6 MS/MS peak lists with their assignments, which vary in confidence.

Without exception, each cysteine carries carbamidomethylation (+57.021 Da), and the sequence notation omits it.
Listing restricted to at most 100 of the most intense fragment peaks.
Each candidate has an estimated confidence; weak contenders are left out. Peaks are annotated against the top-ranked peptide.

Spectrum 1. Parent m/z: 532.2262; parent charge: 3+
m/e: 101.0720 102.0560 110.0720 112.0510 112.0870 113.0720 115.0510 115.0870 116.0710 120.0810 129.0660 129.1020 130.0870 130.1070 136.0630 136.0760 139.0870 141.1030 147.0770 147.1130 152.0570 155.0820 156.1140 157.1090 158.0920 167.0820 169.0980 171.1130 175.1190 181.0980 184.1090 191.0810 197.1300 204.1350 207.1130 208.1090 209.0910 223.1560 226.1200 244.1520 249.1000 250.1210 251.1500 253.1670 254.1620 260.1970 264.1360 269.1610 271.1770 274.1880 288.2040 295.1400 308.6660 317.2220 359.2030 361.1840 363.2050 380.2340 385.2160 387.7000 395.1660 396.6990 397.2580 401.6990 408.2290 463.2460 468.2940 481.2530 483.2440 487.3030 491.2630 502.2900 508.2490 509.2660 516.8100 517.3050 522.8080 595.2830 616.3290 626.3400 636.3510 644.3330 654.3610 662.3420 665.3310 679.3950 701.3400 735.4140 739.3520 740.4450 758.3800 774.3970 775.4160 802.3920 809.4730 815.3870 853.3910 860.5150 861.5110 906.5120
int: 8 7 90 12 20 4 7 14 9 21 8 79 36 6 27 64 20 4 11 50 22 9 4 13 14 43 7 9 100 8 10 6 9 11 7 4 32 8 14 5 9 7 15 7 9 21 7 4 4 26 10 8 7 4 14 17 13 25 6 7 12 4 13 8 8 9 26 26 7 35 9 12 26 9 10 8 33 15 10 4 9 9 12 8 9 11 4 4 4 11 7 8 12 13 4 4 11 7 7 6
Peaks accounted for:
y(1) +R: 175.1190
y(3) +AD: 361.1840
y(3)++: 181.0980
y(4) +F: 508.2490
y(5) +S: 595.2830
y(9): 853.3910
y(1)-H2O: 157.1090
y(1)-NH3: 158.0920
b(5)-H3PO4: 481.2530
b(7)-H3PO4: 701.3400
b(9)-H3PO4: 815.3870
imm R-NH3: 112.0870
imm F: 120.0810
imm Y: 136.0760
Peptide call: RGPS(ph)TYGGGSSFADR
Confidence in the match: 55%
Not ruled out: RGPST(ph)YGGGSSFADR (35%)

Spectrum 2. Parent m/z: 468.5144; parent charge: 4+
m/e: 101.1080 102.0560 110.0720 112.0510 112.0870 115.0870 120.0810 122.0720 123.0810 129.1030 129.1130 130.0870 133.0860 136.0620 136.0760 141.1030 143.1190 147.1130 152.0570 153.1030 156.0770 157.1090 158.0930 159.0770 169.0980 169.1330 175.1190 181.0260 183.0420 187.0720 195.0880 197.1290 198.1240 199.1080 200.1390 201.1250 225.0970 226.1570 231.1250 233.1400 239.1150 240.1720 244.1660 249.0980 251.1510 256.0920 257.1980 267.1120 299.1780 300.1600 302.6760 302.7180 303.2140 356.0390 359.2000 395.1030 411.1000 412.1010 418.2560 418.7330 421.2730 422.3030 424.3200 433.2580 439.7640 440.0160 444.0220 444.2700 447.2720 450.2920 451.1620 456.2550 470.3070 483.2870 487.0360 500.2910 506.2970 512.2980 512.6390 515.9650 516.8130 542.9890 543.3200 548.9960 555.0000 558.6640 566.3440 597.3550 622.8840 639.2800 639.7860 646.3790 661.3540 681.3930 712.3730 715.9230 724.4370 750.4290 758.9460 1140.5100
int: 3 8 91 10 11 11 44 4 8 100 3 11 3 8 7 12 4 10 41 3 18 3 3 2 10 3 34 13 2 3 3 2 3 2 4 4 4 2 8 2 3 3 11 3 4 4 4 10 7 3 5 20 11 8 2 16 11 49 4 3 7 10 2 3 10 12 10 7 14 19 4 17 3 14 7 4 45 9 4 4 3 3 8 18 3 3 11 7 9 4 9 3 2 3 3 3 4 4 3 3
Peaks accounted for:
y(1) +R: 175.1190
y(3) +PS: 359.2000
y(4) +P: 456.2550
y(8)++: 447.2720
y(11)+++ +LVR: 421.2730
y(13)++ +GE: 724.4370
y(13)+++: 483.2870
b(2) +KK: 257.1980
b(2)++: 129.1030
y(1)-H2O: 157.1090
y(1)-NH3: 158.0930
y(9)-NH3++: 516.8130
y(10)-NH3++: 566.3440
y(11)-NH3++: 622.8840
y(13)-NH3++: 715.9230
y(14)-H3PO4++: 758.9460
b(2)-NH3: 240.1720
a(1): 101.1080
prec-H3PO4++++: 444.0220
imm E: 102.0560
imm R-NH3: 112.0870
imm R: 129.1130
prec-H3PO4++++ iso1: 444.2700
Peptide call: KKS(ph)GELVRPALRPPSR
Confidence in the match: 90%
Modifications: phosphorylation on S3
Share of listed intensity explained: 28%
Backbone bonds with an ion: 7 of 15
Order taken from the database: G4-E5, L6-R8, P9-R12, P14-S15

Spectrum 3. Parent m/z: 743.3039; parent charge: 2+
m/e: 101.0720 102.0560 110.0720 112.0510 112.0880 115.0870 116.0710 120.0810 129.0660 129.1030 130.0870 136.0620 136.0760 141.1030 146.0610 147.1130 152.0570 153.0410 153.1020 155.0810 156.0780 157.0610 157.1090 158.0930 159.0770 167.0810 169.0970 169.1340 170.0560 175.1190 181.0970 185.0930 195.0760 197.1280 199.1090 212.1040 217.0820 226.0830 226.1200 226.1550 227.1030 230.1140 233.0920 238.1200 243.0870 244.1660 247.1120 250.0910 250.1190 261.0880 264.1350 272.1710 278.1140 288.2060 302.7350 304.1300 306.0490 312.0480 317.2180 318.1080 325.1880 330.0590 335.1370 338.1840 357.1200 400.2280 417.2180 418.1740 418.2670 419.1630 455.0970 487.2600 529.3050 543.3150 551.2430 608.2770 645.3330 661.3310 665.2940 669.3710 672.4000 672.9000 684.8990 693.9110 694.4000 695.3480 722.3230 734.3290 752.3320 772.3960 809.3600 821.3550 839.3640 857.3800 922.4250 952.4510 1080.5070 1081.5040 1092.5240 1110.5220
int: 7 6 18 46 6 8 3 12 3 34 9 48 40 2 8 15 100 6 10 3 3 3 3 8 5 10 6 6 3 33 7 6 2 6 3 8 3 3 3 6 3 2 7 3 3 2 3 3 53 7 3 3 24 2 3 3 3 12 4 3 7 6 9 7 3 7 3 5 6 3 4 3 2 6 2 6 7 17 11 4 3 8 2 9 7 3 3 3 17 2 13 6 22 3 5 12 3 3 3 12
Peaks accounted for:
y(1) +R: 175.1190
b(2) +NY: 278.1140
b(3) +G: 335.1370
y(1)-H2O: 157.1090
y(1)-NH3: 158.0930
y(6)-H3PO4: 608.2770
y(7)-H3PO4: 665.2940
y(8)-H3PO4: 752.3320
y(9)-H3PO4: 839.3640
y(10)-H3PO4: 952.4510
y(12)-H3PO4: 1110.5220
b(2)-NH3: 261.0880
b(3)-NH3: 318.1080
b(4)-H2O: 418.1740
b(4)-NH3: 419.1630
a(2): 250.1190
imm R-NH3: 112.0880
imm Y: 136.0760
Peptide call: NYGTLSSGGGYSS(ph)R
Confidence in the match: 60%
Not ruled out: NYGTLSSGGGYS(ph)SR (30%)

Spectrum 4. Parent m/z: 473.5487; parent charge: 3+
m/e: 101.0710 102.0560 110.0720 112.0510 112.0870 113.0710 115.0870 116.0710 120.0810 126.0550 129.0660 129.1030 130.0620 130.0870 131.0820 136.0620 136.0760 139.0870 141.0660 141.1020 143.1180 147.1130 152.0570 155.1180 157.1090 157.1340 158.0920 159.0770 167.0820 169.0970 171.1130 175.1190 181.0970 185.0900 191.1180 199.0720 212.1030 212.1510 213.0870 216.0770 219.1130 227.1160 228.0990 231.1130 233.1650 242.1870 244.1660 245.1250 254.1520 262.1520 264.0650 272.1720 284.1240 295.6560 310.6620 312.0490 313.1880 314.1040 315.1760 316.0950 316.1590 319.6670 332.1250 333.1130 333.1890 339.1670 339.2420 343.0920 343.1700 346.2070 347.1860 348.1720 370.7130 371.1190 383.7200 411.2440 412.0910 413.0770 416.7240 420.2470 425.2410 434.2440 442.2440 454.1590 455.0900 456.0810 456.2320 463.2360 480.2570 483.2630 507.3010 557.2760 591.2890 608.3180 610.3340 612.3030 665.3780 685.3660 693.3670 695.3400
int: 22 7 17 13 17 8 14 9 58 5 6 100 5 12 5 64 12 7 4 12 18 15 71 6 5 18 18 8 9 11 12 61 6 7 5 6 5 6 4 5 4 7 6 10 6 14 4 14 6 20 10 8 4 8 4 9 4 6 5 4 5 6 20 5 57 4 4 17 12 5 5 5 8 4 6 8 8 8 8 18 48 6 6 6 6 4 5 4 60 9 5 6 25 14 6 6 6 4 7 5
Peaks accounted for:
y(1) +R: 175.1190
y(2) +S: 262.1520
y(3) +A: 333.1890
y(4) +F: 480.2570
y(5) +Q: 608.3180
b(2) +LK: 242.1870
b(3)++ +T(ph): 212.1030
y(1)-H2O: 157.1090
y(1)-NH3: 158.0920
y(2)-NH3: 245.1250
y(3)-H2O: 315.1760
y(3)-NH3: 316.1590
y(4)-NH3: 463.2360
y(5)-NH3: 591.2890
y(5)-H2O++: 295.6560
b(6)-H3PO4: 612.3030
imm Q: 101.0710
imm R-NH3: 112.0870
imm F: 120.0810
Peptide call: LKT(ph)DDGTQFASR
Confidence in the match: 55%
Not ruled out: LKTDDGT(ph)QFASR (40%)

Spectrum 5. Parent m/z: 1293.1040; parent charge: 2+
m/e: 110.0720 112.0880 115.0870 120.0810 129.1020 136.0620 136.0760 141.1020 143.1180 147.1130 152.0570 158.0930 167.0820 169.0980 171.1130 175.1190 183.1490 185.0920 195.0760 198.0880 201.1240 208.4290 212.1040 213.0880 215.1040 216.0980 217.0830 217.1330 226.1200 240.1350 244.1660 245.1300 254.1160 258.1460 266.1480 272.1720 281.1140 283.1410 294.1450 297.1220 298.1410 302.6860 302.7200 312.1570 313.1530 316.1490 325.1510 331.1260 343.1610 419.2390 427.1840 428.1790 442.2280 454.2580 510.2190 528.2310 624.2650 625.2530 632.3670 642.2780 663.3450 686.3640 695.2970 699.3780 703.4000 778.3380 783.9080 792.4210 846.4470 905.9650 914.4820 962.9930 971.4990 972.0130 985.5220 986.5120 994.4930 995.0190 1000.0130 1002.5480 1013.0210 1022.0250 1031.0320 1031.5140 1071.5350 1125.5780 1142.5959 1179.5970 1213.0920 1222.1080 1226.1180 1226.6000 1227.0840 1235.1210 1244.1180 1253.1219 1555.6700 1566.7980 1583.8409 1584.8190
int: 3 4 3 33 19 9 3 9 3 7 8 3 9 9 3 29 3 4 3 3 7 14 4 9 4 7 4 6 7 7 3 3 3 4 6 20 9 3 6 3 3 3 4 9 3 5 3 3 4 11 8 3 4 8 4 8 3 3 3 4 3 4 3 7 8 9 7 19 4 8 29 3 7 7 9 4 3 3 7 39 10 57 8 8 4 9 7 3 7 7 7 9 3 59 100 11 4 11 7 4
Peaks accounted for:
y(1) +R: 175.1190
y(2) +P: 272.1720
y(3) +F: 419.2390
y(5) +GR: 632.3670
y(6) +A: 703.4000
y(9) +PTT: 1002.5480
y(1)-NH3: 158.0930
y(9)-NH3: 985.5220
y(16)-H3PO4: 1583.8409
y(16)-H3PO4++: 792.4210
y(18)-H3PO4++: 914.4820
y(19)-H3PO4++: 971.4990
y(20)-H3PO4++: 1022.0250
y(23)-H3PO4++: 1179.5970
b(2)-H2O: 213.0880
b(3)-H2O: 312.1570
b(4)-H2O: 427.1840
b(5)-H2O: 528.2310
b(6)-H2O: 642.2780
prec-H3PO4++: 1244.1180
internal-AV-CO: 143.1180
internal-PS-H2O: 167.0820
internal-AV: 171.1130
internal-PS: 185.0920
internal-TN-H2O: 198.0880
internal-TV: 201.1240
internal-NP: 212.1040
internal-VD: 215.1040
internal-TN: 216.0980
internal-DT: 217.0830
internal-PF-CO: 217.1330
internal-SAV-H2O: 240.1350
internal-PF: 245.1300
internal-SAV: 258.1460
internal-TVD-H2O: 298.1410
internal-TNP: 313.1530
internal-TVD: 316.1490
internal-DTN: 331.1260
internal-PSSA: 343.1610
internal-DTNP: 428.1790
internal-PSSAV: 442.2280
imm R-NH3: 112.0880
imm F: 120.0810
Peptide call: ETVDTNPFPSSAVAS(ph)PTTAGRFPR
Confidence in the match: 98%
Modifications: phosphorylation on S15
Share of listed intensity explained: 56%
Backbone bonds with an ion: 6 of 23
Order taken from the database: E1-S15, P16-T18, G20-R21

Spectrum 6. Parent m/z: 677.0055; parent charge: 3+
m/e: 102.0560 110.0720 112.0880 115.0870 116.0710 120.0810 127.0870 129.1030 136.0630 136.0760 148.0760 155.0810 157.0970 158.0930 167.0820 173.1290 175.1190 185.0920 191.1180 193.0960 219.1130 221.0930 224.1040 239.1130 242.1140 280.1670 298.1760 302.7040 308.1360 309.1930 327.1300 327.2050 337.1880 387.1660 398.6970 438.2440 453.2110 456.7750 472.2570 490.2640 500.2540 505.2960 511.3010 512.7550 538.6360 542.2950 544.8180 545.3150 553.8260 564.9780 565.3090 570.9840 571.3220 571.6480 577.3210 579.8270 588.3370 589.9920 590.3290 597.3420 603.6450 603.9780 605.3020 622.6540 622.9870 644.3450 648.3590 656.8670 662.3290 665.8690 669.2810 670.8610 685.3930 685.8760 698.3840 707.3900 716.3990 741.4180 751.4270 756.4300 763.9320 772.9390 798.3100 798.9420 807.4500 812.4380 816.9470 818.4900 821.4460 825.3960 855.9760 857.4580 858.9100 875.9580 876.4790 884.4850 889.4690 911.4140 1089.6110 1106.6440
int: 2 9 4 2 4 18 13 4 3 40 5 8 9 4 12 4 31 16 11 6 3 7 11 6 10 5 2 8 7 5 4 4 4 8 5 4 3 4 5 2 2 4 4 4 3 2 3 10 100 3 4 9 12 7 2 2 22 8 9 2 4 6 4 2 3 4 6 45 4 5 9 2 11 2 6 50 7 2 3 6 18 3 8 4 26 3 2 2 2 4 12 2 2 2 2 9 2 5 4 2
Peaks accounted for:
y(1) +R: 175.1190
y(6): 588.3370
y(7) +P: 685.3930
y(8) +A: 756.4300
y(9)++ +R: 456.7750
y(10)++ +P: 505.2960
y(11) +P: 1106.6440
y(11)++: 553.8260
y(12)++ +S: 597.3420
y(13)++ +H: 665.8690
y(17)+++: 603.6450
y(18)+++ +G: 622.6540
b(2) +YG: 221.0930
y(1)-NH3: 158.0930
y(6)-NH3: 571.3220
y(11)-NH3: 1089.6110
y(11)-H2O++: 544.8180
y(11)-NH3++: 545.3150
y(13)-H2O++: 656.8670
y(14)-H3PO4++: 707.3900
y(15)-H3PO4++: 763.9320
y(16)-H3PO4++: 807.4500
y(17)-H3PO4++: 855.9760
y(18)-H3PO4++: 884.4850
b(4)-H2O: 387.1660
b(5)-H2O: 500.2540
b(8)-H3PO4: 825.3960
a(2): 193.0960
prec-H3PO4+++: 644.3450
internal-GP-CO: 127.0870
internal-GV-CO: 129.1030
internal-GP: 155.0810
internal-GV: 157.0970
internal-PS-H2O: 167.0820
internal-PS: 185.0920
internal-GPS-H2O: 224.1040
internal-GPS: 242.1140
internal-PSI-H2O: 280.1670
internal-PSI: 298.1760
internal-SPPR: 438.2440
imm H: 110.0720
imm R-NH3: 112.0880
imm Y: 136.0760
y(17)+++ iso1: 603.9780
y(18)+++ iso1: 622.9870
Peptide call: YGPSIT(ph)HSPPRAPGVTGVR
Confidence in the match: 60%
Not ruled out: YGPSITHS(ph)PPRAPGVTGVR (30%); YGPS(ph)ITHSPPRAPGVTGVR (10%)

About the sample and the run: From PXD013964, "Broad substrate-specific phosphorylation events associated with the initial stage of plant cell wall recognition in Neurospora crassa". This sample is of Neurospora crassa origin. The sample: strain: FGSC 2489; genotype: wild type; medium: Vogel's salts, pre-grown on 2% sucrose; treatment: D-xylose; dose: 2 mM; time: 2 minute; extract: IMAC phosphopeptide enrichment. The protein sample was treated with trypsin for digestion. Recorded on Q Exactive.